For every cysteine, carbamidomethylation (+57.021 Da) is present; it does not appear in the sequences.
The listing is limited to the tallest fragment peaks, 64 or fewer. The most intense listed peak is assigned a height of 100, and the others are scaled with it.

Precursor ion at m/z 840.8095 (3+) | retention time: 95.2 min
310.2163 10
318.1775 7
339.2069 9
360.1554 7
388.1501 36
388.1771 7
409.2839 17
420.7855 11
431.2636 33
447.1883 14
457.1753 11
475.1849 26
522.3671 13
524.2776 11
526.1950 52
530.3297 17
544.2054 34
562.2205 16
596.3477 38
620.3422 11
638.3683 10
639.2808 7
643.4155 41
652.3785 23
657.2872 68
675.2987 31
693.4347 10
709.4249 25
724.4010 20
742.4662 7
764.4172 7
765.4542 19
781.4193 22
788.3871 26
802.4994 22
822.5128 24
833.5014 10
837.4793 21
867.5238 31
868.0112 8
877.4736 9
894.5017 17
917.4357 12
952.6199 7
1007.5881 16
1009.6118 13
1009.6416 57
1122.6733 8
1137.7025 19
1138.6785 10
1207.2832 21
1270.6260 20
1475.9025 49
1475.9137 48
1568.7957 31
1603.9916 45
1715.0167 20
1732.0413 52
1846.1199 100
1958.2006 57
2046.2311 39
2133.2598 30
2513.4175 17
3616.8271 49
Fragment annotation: 318.1775: y3 +GNK, 431.2636: y4 +L, 530.3297: y5 +V, 643.4155: y6 +L, 952.6199: y9 +IPV, 1009.6416: y10 +G, 1137.7025: y11 +Q, 1475.9025: y14 +PQL, 1603.9916: y15 +K, 802.4994: y15++, 1846.1199: y17 +LE, 2046.2311: y19 +SL, 2133.2598: y20 +S, 388.1501: b3 +[-17.0265]-QEF, 475.1849: b4 +S, 562.2205: b5 +S, 675.2987: b6 +L, 788.3871: b7 +L, 917.4357: b8 +E, 1270.6260: b11 +KPQ, 1568.7957: b14 +LQG, 822.5128: y8-NH3, 1715.0167: y16-H2O, 457.1753: b4-H2O, 544.2054: b5-H2O, 657.2872: b6-H2O, 360.1554: a3, 447.1883: a4, 409.2839: internal-PVLV, 522.3671: internal-PVLVL
Candidates:
1) [-17.0265]-QEFSSLLEKPQLQGIPVLVLGNK [99%]
Modified residues: cyclisation to pyroglutamate on the N-terminus; Chemical formula: C116H190N28O34; Error: +2.7 ppm; Intensity explained: 56%; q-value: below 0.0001

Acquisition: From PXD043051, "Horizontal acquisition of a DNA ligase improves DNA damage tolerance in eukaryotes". Species sampled: Adineta vaga. The sample: material: whole animal soluble protein extract. Digestion protease: trypsin. Measurements were performed with timsTOF Pro as the instrument.